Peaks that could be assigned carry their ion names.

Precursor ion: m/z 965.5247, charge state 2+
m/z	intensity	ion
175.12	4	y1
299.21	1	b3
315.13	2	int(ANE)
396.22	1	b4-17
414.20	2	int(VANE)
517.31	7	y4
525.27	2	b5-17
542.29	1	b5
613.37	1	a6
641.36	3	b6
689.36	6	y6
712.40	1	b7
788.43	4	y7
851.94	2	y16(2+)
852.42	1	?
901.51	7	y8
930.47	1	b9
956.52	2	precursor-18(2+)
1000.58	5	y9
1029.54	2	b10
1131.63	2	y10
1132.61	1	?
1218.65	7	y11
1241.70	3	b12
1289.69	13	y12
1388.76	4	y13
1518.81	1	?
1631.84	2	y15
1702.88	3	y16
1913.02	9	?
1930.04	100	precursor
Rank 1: KVANEVASMVLVGDVKDR [firm, 99%]
Mods: none; Calculated monoisotopic mass: 1929.0353 Da; Share of listed intensity explained: 94%; Bond coverage: 12 of 17; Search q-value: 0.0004; Protein: ribose-phosphate diphosphokinase (NEMVEDRAFT_v1g180130, A7RNC7); Species: Nematostella vectensis; Observed mass: 1929.035 Da

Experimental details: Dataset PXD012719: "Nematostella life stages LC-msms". The sample originates from Nematostella vectensis. Protease for the digest: trypsin. The spectra were recorded on Q Exactive. These are deconvoluted peaks, so an ion of higher charge, the precursor included, can appear at its 1+ m/z.